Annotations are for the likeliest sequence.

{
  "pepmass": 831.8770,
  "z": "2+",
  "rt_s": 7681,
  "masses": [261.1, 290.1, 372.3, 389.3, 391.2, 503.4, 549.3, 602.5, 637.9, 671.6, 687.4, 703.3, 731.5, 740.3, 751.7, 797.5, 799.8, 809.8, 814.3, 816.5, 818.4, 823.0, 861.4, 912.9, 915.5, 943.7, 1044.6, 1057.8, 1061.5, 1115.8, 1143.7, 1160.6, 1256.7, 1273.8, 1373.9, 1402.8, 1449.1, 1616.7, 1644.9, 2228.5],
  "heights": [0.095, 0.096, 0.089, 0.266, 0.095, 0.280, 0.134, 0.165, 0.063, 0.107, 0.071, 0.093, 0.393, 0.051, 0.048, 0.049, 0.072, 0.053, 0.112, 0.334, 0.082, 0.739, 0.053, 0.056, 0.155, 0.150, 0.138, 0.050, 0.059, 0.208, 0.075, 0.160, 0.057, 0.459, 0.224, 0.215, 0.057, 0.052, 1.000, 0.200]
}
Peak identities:
m/z 261.1: y3+
m/z 503.4: y5+
m/z 602.5: y6+
m/z 731.5: y7+
m/z 943.7: y9+
m/z 1057.8: y10+
m/z 637.9: y12++
m/z 1373.9: y13+
m/z 687.4: y13++
m/z 290.1: b2+
m/z 389.3: b3+
m/z 549.3: b4+
m/z 1061.5: b9+
m/z 1160.6: b10+
m/z 1273.8: b11+
m/z 1402.8: b12+
m/z 703.3: b6-NH3+
m/z 816.5: b7-NH3+
m/z 915.5: b8-NH3+
m/z 1044.6: b9-NH3+
m/z 1143.7: b10-NH3+
m/z 372.3: y4-H2O+ or b3-NH3+
m/z 823.0: precursor-H2O++
Rank 1: C(cam)EVC(cam)GNIVEVLEGGK
ID confidence: secure
Calculated mass: 1661.7753 Da
Error: -21.5 ppm
Share of listed intensity explained: 66%
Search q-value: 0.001
Organism: Desulfonema limicola

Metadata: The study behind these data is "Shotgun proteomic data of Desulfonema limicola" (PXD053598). In terms of species, the sample is from Desulfonema limicola str. Jadebusen. Sample details: strain: Jadebusen; material: cells; extract: whole-cell urea/thiourea lysate, tryptic in-solution digest (shotgun). The sample was digested using trypsin. The mass spectrometer was Bruker Daltonics amaZon series. The fragment scans are low resolution (about ±0.5 m/z).